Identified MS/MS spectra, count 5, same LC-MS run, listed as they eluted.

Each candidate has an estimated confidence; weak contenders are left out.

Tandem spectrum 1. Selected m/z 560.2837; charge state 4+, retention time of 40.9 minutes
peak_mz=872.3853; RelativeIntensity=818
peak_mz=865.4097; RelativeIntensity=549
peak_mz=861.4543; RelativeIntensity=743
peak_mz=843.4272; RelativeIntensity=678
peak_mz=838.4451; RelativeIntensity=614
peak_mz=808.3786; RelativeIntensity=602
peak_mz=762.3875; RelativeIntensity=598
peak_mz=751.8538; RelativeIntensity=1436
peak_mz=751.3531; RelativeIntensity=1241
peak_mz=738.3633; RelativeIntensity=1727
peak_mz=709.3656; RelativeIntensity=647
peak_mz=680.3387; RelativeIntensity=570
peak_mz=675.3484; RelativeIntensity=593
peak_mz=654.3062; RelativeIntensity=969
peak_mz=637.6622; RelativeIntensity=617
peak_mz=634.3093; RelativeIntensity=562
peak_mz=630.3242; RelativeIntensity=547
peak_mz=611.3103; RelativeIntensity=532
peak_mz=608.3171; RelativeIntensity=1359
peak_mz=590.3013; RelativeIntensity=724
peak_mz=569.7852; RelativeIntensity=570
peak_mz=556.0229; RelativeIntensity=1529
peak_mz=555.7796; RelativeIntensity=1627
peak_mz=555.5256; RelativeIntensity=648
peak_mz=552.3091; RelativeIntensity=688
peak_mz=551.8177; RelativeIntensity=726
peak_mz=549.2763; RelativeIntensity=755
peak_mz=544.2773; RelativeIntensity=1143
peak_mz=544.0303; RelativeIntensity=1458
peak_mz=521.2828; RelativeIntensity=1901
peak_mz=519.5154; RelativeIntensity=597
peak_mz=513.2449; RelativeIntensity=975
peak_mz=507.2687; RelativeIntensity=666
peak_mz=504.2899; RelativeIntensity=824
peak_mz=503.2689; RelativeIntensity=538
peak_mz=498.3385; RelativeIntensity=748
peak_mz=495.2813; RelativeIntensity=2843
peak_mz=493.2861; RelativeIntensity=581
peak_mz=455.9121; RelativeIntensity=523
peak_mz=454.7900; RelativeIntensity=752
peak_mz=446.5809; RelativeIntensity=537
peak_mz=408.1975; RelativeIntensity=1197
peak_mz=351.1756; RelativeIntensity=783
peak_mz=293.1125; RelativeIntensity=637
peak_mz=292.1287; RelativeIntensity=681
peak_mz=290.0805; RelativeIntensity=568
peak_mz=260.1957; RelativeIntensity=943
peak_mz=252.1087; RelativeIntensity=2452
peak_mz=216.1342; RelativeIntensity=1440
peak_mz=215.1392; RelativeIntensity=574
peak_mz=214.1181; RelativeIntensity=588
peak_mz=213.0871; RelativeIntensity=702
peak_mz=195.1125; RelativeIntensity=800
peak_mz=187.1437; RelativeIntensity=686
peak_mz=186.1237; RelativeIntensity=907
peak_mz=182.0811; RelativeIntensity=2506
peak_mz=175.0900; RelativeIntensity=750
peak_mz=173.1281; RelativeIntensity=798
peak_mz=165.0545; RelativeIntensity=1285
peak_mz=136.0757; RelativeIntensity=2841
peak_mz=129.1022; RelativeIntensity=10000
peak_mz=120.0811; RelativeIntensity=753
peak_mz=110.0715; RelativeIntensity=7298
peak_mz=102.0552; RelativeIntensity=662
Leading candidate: HNVGLSKC(cam)EIKVAM(ox)SKEQY via the M+1 peak, secure, 99%
Explained intensity: 47%
Source protein: Heterogeneous nuclear ribonucleoprotein D0 (HNRNPD, Q14103)
Position in protein: 245-263
Taxon: Homo sapiens
Interpreted peaks: y1 = 182.08 | y5 = 654.31 | y7 = 872.39 | y12^2+ = 751.35 | b2 = 252.11 | b3 = 351.18 | b4 = 408.20 | b5 = 521.28 | b6 = 608.32 | b9^2+ = 513.24 | b10^2+ = 569.79 | b12^3+ = 455.91 | y2-H2O = 292.13 | y2-NH3 = 293.11 | y7-CH4SO = 808.38 | b5-H2O = 503.27 | b6-H2O = 590.30 | a5 = 493.29 | parent-CH4SO^4+ = 544.03 | parent-H2O^4+ = 555.53 | parent-NH3^4+ = 555.78 | imm(E) = 102.06 | imm(H) = 110.07 | imm(Y) = 136.08 | parent-CH4SO^4+ isotope = 544.28 | y12^2+ isotope = 751.85

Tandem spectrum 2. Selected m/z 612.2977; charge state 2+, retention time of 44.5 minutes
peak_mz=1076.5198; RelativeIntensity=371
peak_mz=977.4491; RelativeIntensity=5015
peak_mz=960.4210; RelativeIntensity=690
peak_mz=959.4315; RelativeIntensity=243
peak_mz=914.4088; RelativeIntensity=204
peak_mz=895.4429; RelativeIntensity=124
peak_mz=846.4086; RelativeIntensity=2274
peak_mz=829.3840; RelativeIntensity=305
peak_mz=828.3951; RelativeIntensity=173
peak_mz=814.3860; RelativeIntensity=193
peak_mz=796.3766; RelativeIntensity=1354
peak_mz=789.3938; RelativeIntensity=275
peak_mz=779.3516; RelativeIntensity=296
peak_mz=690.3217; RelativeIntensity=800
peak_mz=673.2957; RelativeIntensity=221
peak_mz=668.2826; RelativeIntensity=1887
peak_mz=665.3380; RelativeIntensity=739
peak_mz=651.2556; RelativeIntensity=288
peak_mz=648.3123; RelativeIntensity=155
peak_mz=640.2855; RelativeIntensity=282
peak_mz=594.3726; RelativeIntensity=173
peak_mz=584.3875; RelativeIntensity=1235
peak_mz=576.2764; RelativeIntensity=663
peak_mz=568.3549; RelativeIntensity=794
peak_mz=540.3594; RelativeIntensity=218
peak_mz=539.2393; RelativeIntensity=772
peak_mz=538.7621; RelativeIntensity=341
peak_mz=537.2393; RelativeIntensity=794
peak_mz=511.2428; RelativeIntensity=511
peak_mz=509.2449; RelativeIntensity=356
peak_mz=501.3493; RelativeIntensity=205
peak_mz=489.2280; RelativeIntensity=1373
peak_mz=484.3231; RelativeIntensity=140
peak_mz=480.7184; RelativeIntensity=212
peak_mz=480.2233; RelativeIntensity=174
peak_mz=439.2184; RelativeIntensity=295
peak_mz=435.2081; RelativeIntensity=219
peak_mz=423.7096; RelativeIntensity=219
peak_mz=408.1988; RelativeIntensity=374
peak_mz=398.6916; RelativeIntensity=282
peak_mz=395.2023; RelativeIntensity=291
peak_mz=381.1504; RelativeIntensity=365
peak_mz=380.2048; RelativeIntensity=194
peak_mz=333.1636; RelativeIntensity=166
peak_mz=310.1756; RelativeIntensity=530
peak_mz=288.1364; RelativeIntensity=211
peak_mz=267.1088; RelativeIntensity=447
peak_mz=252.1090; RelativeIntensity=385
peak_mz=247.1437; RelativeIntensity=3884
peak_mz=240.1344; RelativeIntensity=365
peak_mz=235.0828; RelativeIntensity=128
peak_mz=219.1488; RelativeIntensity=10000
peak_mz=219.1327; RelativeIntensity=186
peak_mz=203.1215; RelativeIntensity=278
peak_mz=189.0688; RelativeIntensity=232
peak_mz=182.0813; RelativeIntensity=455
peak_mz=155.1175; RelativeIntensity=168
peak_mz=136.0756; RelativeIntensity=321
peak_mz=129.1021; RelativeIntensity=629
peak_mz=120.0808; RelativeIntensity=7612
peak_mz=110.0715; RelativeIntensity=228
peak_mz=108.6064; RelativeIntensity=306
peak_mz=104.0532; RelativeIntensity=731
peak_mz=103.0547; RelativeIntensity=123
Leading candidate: FVMGVNHEKY, secure, 99%
Explained intensity: 76%
Source protein: Glyceraldehyde-3-phosphate dehydrogenase (GAPDH, P04406)
Position in protein: 131-140
Taxon: Homo sapiens
Interpreted peaks: y1 = 182.08 | y2 = 310.18 | y3 = 439.22 | y4 = 576.28 | y5 = 690.32 | y6 = 789.39 | y6^2+ = 395.20 | y7 = 846.41 | y7^2+ = 423.71 | y8 = 977.45 | y8^2+ = 489.23 | y9 = 1076.52 | y9^2+ = 538.76 | b2 = 247.14 | b4 = 435.21 | b6 = 648.31 | b8 = 914.41 | y5-NH3 = 673.30 | y7-H2O = 828.40 | y7-NH3 = 829.38 | y8-H2O = 959.43 | y8-NH3 = 960.42 | y8-H2O^2+ = 480.22 | y8-NH3^2+ = 480.72 | a2 = 219.15 | internal MG = 189.07 | internal NH = 252.11 | internal HE = 267.11 | internal VMG = 288.14 | internal NHE = 381.15 | internal GVNH = 408.20 | internal NHEK = 509.24 | imm(M) = 104.05 | imm(H) = 110.07 | imm(F) = 120.08 | imm(Y) = 136.08

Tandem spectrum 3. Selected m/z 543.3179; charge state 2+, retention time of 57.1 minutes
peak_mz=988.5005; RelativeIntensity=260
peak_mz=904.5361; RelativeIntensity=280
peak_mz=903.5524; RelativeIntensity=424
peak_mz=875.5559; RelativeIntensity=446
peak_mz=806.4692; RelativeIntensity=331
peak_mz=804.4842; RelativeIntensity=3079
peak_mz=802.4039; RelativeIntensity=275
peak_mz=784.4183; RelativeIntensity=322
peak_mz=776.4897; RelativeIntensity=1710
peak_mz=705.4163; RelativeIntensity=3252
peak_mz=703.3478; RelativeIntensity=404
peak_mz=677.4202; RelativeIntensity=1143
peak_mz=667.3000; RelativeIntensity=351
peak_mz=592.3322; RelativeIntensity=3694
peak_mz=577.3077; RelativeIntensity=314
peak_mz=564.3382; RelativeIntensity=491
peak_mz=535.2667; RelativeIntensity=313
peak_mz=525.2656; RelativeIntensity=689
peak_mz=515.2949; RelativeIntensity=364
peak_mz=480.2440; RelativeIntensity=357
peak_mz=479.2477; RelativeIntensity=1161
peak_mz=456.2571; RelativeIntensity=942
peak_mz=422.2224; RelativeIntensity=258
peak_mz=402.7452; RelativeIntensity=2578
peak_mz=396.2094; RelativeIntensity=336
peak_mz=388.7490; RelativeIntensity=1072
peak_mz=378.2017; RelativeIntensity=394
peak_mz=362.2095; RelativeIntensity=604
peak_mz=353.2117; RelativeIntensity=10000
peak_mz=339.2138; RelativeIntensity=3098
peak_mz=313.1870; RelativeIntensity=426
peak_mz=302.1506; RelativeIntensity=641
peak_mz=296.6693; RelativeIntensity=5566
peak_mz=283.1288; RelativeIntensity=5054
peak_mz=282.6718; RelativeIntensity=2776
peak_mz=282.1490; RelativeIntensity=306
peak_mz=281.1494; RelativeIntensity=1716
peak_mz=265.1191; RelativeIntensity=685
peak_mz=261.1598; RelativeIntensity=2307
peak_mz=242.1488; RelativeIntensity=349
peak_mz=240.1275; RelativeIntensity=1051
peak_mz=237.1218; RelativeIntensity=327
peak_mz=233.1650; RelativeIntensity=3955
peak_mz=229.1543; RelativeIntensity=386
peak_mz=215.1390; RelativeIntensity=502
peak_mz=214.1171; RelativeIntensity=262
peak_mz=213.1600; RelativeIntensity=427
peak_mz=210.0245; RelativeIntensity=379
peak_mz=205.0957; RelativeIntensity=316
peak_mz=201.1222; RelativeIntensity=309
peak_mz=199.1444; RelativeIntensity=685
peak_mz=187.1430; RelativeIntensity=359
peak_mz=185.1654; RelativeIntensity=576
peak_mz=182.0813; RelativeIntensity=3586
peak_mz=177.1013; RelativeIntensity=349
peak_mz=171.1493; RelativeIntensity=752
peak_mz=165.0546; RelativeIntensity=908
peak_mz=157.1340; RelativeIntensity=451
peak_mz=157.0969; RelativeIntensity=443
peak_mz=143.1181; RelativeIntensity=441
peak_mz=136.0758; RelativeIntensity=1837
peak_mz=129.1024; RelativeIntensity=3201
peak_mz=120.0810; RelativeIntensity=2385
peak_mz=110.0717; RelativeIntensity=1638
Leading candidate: RGAHGIIVVY via the M+1 peak, secure, 99%
Explained intensity: 55%
Interpreted peaks: y1 = 182.08 | y2 = 281.15 | b4 = 422.22 | b5 = 479.25 | b5^2+ = 240.13 | b6 = 592.33 | b6^2+ = 296.67 | b7 = 705.42 | b7^2+ = 353.21 | b8 = 804.48 | b8^2+ = 402.75 | b9 = 903.55 | y3-H2O = 362.21 | a6 = 564.34 | a7 = 677.42 | a8 = 776.49 | a9 = 875.56 | internal VV-CO = 171.15 | internal IV-CO = 185.17 | internal VV = 199.14 | internal IV = 213.16 | imm(H) = 110.07 | imm(Y) = 136.08

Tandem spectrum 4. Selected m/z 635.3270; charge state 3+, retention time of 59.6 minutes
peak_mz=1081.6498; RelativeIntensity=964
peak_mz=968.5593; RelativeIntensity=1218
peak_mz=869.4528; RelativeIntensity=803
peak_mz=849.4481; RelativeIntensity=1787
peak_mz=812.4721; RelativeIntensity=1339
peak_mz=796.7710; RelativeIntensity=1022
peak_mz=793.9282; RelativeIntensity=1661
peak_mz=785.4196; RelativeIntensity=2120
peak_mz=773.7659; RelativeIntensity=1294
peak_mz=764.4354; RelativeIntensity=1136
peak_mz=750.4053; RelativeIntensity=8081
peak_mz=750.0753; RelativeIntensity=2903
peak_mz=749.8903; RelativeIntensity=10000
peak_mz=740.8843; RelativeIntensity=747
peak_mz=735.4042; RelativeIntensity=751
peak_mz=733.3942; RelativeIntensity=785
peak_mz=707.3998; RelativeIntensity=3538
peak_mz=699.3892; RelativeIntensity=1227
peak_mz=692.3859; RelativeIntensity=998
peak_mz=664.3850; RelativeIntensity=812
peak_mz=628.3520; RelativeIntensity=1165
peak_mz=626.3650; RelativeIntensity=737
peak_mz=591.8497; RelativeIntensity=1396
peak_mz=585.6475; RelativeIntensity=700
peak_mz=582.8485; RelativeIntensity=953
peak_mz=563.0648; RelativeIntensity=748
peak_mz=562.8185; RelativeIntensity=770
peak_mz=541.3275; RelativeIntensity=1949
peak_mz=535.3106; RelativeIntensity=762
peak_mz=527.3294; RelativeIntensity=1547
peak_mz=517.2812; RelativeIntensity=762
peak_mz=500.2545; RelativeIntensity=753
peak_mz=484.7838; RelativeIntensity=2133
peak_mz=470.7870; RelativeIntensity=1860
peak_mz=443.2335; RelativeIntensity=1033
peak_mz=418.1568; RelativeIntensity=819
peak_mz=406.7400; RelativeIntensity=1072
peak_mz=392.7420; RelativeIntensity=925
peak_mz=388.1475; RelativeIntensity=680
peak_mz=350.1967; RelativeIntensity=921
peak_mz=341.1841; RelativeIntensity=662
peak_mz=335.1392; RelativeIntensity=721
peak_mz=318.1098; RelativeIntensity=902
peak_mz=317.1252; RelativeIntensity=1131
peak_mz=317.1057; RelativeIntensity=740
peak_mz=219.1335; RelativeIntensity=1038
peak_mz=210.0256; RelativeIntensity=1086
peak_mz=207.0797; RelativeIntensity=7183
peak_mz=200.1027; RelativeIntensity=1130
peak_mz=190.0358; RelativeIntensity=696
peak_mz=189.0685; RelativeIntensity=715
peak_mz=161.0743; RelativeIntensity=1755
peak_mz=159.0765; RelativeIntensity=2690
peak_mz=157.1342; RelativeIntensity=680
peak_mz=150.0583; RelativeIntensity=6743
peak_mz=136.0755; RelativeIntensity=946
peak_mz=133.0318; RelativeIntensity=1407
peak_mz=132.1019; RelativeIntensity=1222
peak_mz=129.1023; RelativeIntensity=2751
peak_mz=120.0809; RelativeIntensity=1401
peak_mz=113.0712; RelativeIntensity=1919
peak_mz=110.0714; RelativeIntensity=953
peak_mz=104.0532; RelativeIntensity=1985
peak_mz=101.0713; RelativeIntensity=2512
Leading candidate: RASGAGKAIGVLTSGGDAQGM, secure, 99%
Explained intensity: 45%
Source protein: ATP-dependent 6-phosphofructokinase, liver type (PFKL, P17858)
Position in protein: 10-30
Taxon: Homo sapiens
Interpreted peaks: y1 = 150.06 | y2 = 207.08 | y3 = 335.14 | b5 = 443.23 | b6 = 500.25 | b7 = 628.35 | b8 = 699.39 | b8^2+ = 350.20 | b9 = 812.47 | b9^2+ = 406.74 | b11 = 968.56 | b11^2+ = 484.78 | b12 = 1081.65 | b12^2+ = 541.33 | b13^2+ = 591.85 | b16^2+ = 692.39 | b18^2+ = 785.42 | b19^2+ = 849.45 | y2-H2O = 189.07 | y3-H2O = 317.13 | y3-NH3 = 318.11 | b13-H2O^2+ = 582.85 | b14-H2O^2+ = 626.37 | b20-NH3^2+ = 869.45 | internal AS = 159.08 | internal AQ = 200.10 | internal SGGD = 317.11 | imm(Q) = 101.07 | imm(M) = 104.05

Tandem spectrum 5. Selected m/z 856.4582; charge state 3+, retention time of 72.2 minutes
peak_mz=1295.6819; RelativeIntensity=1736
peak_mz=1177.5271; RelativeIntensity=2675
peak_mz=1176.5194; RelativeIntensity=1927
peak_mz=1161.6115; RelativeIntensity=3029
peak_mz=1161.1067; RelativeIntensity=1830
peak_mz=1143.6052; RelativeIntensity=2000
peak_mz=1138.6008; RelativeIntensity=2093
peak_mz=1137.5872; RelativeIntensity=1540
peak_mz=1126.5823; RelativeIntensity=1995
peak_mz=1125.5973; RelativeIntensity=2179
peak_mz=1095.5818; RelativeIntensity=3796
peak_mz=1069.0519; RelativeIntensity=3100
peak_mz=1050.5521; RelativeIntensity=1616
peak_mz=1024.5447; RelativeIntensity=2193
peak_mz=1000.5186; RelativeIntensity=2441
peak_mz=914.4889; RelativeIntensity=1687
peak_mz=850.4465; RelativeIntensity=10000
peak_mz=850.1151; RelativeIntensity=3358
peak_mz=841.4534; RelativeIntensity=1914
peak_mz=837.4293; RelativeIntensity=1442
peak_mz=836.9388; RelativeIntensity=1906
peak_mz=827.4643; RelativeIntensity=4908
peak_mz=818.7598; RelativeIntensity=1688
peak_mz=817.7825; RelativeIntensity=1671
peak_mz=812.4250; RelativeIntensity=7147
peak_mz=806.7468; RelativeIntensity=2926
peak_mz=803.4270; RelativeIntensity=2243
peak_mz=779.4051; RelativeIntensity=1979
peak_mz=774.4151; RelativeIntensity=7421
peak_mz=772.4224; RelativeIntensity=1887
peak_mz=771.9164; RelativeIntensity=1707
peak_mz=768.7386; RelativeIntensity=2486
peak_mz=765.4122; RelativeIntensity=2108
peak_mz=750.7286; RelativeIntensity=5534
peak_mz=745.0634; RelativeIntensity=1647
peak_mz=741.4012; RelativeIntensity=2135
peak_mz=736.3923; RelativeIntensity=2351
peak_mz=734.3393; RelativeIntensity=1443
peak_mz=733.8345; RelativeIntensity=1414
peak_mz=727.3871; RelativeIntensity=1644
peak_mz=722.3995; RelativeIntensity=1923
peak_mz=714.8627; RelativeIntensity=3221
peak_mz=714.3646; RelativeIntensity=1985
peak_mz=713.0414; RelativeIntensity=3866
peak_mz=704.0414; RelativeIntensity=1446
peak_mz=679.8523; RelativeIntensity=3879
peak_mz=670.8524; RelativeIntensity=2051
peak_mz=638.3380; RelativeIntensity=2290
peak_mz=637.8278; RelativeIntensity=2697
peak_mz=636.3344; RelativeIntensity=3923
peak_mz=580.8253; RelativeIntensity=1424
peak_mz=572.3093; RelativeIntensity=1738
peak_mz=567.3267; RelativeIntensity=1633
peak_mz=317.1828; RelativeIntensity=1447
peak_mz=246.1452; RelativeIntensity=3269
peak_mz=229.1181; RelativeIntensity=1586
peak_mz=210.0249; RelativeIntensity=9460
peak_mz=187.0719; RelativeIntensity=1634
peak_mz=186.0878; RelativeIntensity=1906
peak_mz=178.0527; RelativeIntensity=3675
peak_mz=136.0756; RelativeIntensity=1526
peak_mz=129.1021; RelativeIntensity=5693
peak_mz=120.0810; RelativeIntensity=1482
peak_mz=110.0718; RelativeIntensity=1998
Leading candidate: DATKARLASTQQSLAEKEAHLANL via the M+1 peak, secure, 99%
Explained intensity: 45%
Source protein: ERC protein 2 (ERC2, O15083)
Position in protein: 817-840
Taxon: Homo sapiens
Interpreted peaks: y2 = 246.15 | y3 = 317.18 | y5 = 567.33 | y9 = 1024.54 | y10 = 1095.58 | y12 = 1295.68 | y23^3+ = 817.78 | b2 = 187.07 | b8 = 827.46 | b9 = 914.49 | b11 = 1143.61 | b11^2+ = 572.31 | b12^2+ = 636.33 | b13^2+ = 679.85 | b14^2+ = 736.39 | b15^2+ = 771.92 | b19^2+ = 1000.52 | b20^2+ = 1069.05 | b21^2+ = 1125.60 | b22^2+ = 1161.11 | y2-NH3 = 229.12 | b11-NH3 = 1126.58 | b13-H2O^2+ = 670.85 | b14-H2O^2+ = 727.39 | parent-H2O^3+ = 850.12 | parent-NH3^3+ = 850.45 | internal AN = 186.09 | imm(H) = 110.07 | b15^2+ isotope = 772.42 | b22^2+ isotope = 1161.61

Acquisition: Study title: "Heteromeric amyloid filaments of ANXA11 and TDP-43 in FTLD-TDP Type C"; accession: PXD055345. Species of origin: Homo sapiens. Recorded for this sample: material: prefrontal cortex, sarkosyl-insoluble filament extract; clinical group: FTLD-TDP type C; extract: sarkosyl-insoluble, chymotrypsin digest; fraction: 4. Digest: chymotrypsin. Acquired on Q Exactive Plus with HCD.